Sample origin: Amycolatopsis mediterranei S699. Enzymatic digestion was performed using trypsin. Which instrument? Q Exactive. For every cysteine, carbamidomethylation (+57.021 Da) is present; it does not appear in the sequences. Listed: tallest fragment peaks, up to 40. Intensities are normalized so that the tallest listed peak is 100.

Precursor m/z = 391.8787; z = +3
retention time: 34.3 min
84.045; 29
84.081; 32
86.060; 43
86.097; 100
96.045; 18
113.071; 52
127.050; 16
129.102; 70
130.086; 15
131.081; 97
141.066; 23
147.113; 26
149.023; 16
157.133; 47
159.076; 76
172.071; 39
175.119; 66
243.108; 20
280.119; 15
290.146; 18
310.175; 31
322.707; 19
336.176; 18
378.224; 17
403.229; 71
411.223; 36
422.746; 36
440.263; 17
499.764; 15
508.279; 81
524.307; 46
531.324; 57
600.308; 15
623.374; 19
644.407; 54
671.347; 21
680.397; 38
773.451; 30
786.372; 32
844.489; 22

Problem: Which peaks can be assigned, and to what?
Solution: imm E-H2O at 84.05, imm K-NH3 at 84.08, imm L/I at 86.10, a2 at 131.08, b2-H2O at 141.07, b2 at 159.08, internal GN at 172.07, y1 at 175.12, internal GNA at 243.11, y2 at 290.15, y5++ at 322.71, y6-H2O++ at 378.22, y3 at 403.23, y7++ at 422.75, y9-NH3++ at 499.76, y9++ at 508.28, y4 at 531.32, y5 at 644.41, y6 at 773.45, y7 at 844.49

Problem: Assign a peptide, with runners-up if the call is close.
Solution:
1. GTGNAELKLDR	firm, 99%
Probable second peptide in the scan: TGVITYK, 2+, precursor 391.23. Ions: y1 at 147.11, y2 at 310.18, y3 at 411.22, y4 at 524.31, y5 at 623.37, y6 at 680.40